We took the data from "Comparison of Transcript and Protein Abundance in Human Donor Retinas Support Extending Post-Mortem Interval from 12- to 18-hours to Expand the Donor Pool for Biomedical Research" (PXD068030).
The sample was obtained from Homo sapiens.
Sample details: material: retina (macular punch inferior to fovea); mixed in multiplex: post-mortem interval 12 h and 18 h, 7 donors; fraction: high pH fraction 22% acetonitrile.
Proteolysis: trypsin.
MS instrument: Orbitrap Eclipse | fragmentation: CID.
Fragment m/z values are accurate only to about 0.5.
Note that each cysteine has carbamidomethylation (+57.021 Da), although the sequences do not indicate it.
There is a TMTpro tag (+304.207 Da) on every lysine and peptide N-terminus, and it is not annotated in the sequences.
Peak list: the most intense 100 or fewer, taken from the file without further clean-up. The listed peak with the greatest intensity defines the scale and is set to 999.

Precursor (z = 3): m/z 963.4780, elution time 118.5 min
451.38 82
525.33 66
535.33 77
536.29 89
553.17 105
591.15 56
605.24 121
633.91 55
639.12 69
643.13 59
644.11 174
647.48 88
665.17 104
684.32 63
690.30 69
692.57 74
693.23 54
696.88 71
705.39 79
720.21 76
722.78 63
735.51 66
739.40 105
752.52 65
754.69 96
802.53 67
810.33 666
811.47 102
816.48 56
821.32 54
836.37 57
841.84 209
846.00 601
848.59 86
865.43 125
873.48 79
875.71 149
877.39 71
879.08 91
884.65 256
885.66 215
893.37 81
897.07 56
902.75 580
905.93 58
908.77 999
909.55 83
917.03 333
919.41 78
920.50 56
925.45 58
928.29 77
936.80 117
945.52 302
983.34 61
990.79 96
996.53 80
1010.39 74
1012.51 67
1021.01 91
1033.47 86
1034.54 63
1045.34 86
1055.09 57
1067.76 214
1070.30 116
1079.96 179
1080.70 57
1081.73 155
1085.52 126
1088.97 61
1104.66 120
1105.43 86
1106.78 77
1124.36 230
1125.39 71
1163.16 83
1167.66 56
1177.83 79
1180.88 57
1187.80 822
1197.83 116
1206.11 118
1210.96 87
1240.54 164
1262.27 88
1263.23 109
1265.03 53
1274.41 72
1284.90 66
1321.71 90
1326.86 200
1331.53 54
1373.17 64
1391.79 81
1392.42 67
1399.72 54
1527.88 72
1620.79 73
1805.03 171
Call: LDNYDAPDIANIAISNELFEEAF (0.90)
Modifications: only the fixed ones
Elemental formula: C124[13C]7H195N27[15N]2O44
Precursor mass error: +1.2 ppm
Bond coverage: 13 of 22
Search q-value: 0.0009
Protein's organism: Homo sapiens
Neutral mass: 2887.412 Da
Specificity: one end was not made by the enzyme
Order taken from the database: L1-N3, Y4-D5, P7-I9, A10-A13, A22-F23
Annotation: b(3)+ = 647.48 | b(4)+ or b(12)++ = 810.33 | b(13)++ = 846.00 | y(7)+ = 884.65 | b(14)++ = 902.75 | b(5)+ = 925.45 | b(15)++ = 945.52 | b(6)+ = 996.53 | b(17)++ = 1067.76 | y(9)+ = 1085.52 | b(18)++ = 1124.36 | b(19)++ = 1197.83 | b(20)++ = 1262.27 | b(9)+ = 1321.71 | b(21)++ = 1326.86